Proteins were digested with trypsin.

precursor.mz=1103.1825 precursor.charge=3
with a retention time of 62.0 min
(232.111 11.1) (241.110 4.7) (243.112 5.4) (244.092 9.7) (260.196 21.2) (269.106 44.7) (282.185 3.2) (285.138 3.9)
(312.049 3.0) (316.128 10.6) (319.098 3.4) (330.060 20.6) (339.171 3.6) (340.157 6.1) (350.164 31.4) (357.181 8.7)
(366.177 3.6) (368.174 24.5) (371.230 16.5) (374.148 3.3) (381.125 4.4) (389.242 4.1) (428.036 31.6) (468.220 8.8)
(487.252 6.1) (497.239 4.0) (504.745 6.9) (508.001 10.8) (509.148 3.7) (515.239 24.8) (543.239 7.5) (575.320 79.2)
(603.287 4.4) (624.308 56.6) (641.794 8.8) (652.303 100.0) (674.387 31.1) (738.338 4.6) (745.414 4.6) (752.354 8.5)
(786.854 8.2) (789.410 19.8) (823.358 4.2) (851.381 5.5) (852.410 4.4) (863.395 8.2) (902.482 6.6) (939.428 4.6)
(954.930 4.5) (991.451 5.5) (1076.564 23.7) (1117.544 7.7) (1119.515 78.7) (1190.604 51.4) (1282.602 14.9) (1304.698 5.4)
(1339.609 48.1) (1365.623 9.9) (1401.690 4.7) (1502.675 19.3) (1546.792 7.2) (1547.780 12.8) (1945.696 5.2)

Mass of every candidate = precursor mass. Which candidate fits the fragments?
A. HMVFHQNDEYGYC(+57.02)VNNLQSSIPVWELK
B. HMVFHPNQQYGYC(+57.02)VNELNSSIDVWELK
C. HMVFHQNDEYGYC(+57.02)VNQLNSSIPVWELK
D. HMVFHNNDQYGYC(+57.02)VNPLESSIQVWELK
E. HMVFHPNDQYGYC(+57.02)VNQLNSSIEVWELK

B - HMVFHPNQQYGYC(+57.02)VNELNSSIDVWELK. Match counts for b and y ions: 8 for A, 20 for B, 8 for C, 8 for D and 9 for E.

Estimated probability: 0.99
Assignments: 260.196 [y2], 389.242 [y3], 575.320 [y4], 674.387 [y5], 789.410 [y6], 902.482 [y7], 1076.564 [y9], 1190.604 [y10], 1546.792 [y13], 269.106 [b2], 368.174 [b3], 515.239 [b4], 652.303 [b5], 863.395 [b7], 991.451 [b8], 1119.515 [b9], 1282.602 [b10], 641.794 [b10 2+], 1339.609 [b11], 1502.675 [b12], 371.230 [y3-H2O], 350.164 [b3-H2O], 497.239 [b4-H2O], 366.177 [b6-H2O 2+], 241.110 [a2], 487.252 [a4], 624.308 [a5], 244.092 [int NE], 316.128 [int WE], 374.148 [int C(+57.02)VN], 381.125 [int GYC(+57.02)], 468.220 [int PNQQ]